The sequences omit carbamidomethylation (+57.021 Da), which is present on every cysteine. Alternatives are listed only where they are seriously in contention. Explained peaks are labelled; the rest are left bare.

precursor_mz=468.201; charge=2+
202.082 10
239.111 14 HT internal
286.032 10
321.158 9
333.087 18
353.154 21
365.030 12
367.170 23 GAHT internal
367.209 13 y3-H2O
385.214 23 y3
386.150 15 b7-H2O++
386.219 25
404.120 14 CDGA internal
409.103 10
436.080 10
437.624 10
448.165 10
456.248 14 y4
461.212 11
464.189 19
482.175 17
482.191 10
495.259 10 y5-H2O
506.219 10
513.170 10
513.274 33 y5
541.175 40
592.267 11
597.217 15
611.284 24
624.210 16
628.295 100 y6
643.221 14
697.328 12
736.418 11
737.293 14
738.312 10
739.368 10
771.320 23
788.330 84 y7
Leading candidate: FCDGAHTK (confident, 99%)
Formula: C39H58N12O13S; Calculated monoisotopic mass: 934.3967 Da; Matched intensity: 45%; Backbone bonds with an ion: 5 of 7; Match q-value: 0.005; Neutral mass: 934.387 Da; Termini: one end was not made by the enzyme

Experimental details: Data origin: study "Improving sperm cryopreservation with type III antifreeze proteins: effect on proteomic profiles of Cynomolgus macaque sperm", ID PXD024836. Recorded for this sample: organism: Macaca fascicularis; material: sperm. Enzyme used for proteolysis: trypsin. The instrument used was timsTOF Pro.